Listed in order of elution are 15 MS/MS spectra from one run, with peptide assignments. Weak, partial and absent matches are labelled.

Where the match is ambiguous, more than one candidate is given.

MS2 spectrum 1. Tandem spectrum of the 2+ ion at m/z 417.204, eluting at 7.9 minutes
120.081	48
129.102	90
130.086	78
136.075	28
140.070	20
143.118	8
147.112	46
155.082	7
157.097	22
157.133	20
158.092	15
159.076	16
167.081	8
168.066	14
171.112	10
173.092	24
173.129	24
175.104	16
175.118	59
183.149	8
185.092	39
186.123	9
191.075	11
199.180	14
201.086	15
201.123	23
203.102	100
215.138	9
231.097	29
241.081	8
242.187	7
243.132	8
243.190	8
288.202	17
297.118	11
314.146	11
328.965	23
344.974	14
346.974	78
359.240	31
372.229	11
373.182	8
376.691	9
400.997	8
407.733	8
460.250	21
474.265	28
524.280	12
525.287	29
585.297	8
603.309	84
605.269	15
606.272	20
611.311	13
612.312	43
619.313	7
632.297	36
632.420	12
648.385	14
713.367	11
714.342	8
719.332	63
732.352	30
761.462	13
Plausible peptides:
1. TEEDAIR [almost certain, 98%]
Molecular formula: C33H56N10O15
Assignments:
158.092: y1-NH3
175.118: y1
203.102: a2
231.097: b2
288.202: y2
359.240: y3
474.265: y4
585.297: y5-H2O
603.309: y5
714.342: y6-H2O
732.352: y6

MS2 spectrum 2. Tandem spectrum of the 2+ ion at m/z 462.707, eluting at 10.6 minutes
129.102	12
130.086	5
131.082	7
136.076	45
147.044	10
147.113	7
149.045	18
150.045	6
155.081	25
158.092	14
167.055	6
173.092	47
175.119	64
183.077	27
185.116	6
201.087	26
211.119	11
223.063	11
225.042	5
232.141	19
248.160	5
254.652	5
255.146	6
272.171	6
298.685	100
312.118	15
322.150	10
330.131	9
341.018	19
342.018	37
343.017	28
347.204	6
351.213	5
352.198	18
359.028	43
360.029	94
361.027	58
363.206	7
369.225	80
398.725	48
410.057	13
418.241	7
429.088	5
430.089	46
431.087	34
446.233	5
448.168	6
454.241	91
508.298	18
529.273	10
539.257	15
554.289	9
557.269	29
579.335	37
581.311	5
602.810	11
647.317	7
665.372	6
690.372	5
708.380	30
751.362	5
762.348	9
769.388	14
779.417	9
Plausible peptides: unidentified

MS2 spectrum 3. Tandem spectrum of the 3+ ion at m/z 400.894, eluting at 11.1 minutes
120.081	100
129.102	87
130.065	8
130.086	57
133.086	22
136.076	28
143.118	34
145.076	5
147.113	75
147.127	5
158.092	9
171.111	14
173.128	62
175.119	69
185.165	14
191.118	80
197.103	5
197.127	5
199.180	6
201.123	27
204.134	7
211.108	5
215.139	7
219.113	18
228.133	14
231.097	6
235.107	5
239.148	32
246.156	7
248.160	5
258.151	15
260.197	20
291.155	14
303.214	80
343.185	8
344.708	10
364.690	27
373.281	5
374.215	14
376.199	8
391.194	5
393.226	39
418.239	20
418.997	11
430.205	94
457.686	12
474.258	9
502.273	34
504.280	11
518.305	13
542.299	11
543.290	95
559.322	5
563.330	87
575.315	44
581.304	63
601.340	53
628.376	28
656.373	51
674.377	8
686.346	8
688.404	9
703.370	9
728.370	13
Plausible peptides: no reliable match

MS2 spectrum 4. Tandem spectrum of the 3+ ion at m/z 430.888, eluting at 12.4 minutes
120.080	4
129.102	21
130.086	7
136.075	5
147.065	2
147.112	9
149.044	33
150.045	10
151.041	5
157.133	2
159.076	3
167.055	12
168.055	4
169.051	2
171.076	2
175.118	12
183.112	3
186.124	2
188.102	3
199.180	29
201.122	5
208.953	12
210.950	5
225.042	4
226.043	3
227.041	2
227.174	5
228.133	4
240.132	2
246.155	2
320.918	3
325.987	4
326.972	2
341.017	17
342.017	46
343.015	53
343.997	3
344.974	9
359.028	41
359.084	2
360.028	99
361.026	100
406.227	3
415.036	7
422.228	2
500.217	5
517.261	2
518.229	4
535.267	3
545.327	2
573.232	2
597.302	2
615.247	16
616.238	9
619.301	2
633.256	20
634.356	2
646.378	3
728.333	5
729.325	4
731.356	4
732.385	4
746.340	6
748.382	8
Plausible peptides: unidentified

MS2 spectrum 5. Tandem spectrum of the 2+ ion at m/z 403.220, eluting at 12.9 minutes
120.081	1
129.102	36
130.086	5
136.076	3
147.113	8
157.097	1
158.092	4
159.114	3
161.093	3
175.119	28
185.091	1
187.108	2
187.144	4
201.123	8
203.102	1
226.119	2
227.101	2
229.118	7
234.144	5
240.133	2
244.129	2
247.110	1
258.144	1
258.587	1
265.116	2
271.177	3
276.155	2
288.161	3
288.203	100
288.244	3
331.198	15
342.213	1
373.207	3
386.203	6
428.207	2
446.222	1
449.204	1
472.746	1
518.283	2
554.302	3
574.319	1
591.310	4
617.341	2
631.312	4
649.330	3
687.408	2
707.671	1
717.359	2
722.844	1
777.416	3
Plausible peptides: none found

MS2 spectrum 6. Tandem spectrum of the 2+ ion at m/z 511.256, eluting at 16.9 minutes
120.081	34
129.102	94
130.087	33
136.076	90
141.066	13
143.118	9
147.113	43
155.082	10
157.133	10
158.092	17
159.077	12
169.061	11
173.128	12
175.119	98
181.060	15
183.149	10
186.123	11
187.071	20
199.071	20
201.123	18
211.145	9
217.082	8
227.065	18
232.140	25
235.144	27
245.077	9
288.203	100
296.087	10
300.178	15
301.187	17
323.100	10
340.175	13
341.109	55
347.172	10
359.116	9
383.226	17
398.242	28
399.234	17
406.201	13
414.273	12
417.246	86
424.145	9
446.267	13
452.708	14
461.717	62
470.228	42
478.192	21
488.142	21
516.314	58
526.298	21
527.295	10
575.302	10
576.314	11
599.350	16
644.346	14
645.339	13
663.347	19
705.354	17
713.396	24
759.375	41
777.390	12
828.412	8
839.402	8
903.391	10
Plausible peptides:
1. YVDIQNNR [about even, 55%]
Assignments:
136.076: immonium Y
158.092: y1-NH3
175.119: y1
235.144: a2
644.346: y5
759.375: y6

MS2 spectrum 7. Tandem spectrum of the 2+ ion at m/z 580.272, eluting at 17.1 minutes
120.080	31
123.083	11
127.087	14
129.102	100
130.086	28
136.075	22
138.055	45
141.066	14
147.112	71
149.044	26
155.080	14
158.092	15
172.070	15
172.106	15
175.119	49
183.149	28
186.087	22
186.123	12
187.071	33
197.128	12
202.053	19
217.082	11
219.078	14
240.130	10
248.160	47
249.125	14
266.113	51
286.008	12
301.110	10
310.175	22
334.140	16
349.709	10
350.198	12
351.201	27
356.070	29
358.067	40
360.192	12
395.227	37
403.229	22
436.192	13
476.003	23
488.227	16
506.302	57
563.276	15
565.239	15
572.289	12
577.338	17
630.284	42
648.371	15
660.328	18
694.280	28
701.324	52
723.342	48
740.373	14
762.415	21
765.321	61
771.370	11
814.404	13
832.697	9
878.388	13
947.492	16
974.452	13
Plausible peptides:
1. IM[+15.9949]VEEM[+15.9949]FTK [less likely, 30%]
Assignments:
120.080: immonium F
129.102: y1-H2O
130.086: y1-NH3
147.112: y1
197.128: b2-CH4SO
248.160: y2
360.192: b3
395.227: y3
765.321: b6

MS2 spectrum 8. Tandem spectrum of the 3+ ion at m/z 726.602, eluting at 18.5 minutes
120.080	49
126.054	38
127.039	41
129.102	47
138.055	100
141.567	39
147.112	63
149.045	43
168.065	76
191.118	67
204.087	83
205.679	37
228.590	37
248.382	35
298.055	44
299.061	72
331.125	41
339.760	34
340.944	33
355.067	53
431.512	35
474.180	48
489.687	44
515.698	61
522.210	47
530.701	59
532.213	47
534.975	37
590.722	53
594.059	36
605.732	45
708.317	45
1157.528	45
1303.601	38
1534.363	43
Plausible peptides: no confident match

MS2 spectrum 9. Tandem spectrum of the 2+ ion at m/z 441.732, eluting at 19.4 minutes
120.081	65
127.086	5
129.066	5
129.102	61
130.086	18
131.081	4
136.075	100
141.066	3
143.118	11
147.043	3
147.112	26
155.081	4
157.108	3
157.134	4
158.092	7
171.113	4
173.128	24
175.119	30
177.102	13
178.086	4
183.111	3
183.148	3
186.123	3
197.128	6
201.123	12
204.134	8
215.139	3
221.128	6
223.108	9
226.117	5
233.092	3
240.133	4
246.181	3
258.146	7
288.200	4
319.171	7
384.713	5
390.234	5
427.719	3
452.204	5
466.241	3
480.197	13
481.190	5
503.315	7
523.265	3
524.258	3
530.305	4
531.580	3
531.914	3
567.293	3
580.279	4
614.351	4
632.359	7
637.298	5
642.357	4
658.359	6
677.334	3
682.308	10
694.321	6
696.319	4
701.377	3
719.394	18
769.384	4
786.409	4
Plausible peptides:
1. YSELGSVK [highly likely, 95%]
Molecular formula: C39H63N9O14
Assignments:
129.102: y1-H2O
130.086: y1-NH3
136.075: immonium Y
147.112: y1
223.108: a2
233.092: b2-H2O
240.133: LGS-H2O internal
246.181: y2
258.146: LGS internal
390.234: y4
503.315: y5
614.351: y6-H2O
632.359: y6
701.377: y7-H2O
719.394: y7
Probably co-isolated: HGGGGGGFGGGGFGSR (3+), giving y1 175.119, y3 319.171, y4 466.241, b7 480.197, y5 523.265, y6 580.279, y8 694.321

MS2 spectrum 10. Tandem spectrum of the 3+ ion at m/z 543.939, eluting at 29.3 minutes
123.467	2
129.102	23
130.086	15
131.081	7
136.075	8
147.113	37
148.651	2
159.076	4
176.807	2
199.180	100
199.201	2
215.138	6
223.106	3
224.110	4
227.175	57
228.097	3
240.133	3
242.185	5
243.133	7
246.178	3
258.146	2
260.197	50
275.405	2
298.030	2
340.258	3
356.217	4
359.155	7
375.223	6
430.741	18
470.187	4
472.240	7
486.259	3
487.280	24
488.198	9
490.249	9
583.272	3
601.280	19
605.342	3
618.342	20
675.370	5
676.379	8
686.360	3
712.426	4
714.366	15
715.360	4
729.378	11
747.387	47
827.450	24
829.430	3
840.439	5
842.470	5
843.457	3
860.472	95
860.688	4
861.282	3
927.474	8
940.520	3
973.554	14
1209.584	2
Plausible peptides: unknown

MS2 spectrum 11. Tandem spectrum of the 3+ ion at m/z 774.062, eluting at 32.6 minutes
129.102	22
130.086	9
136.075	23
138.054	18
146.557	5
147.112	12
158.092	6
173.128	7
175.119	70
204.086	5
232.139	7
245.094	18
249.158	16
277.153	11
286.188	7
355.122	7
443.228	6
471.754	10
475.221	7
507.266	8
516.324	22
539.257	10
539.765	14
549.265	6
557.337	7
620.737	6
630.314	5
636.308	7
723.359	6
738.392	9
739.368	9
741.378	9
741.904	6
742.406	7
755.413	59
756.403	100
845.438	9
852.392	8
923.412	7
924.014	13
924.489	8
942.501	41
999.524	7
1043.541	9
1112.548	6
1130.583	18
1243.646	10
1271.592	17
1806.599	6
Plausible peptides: unassigned

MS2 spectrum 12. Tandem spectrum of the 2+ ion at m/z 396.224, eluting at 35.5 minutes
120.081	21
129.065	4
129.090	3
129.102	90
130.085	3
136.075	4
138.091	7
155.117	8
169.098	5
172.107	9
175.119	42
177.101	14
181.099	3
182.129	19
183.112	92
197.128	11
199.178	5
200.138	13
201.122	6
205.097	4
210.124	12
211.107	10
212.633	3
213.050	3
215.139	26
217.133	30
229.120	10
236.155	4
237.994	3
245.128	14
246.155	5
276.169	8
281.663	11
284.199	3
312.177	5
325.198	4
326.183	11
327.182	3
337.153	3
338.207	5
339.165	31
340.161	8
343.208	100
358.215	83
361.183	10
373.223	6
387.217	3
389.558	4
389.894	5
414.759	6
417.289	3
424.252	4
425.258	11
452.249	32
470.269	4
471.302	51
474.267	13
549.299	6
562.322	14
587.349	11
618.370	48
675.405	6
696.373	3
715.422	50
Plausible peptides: unknown

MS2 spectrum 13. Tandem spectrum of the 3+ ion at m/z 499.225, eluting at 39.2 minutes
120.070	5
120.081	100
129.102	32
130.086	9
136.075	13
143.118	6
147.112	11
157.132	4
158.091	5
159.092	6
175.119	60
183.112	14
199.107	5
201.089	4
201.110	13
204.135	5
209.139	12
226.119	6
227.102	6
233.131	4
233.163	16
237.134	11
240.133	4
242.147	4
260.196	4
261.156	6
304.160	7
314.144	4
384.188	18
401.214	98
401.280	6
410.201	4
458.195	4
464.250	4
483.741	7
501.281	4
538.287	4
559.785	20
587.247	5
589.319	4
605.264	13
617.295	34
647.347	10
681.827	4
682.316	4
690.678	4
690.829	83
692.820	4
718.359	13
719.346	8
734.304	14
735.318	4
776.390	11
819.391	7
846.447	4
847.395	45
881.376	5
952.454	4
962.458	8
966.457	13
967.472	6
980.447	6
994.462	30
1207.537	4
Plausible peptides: not identified

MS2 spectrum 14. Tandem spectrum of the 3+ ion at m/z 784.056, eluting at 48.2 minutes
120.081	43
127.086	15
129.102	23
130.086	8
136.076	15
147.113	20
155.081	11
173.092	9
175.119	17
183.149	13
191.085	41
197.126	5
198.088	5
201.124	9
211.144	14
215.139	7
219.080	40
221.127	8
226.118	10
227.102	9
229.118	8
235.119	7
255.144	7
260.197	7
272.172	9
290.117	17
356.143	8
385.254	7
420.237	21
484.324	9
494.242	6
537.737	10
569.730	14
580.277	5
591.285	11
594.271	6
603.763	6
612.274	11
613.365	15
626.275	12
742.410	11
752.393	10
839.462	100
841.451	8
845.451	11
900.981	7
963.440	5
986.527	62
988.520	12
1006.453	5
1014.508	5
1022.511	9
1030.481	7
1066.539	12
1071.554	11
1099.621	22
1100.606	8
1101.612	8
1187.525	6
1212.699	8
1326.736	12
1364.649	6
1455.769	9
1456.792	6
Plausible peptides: unknown

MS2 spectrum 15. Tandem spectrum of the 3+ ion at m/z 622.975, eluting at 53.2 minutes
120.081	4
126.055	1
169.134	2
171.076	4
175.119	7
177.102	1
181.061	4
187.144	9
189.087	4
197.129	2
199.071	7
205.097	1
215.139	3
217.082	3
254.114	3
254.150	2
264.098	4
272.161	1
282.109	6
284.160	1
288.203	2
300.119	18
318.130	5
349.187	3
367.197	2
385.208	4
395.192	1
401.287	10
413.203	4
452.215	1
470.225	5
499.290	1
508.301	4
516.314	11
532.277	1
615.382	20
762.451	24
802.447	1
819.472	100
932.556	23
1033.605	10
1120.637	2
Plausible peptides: unknown

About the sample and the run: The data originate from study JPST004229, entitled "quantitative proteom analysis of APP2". Sample from Arabidopsis thaliana. Protease: trypsin. Acquired on Orbitrap Exploris 480 with HCD.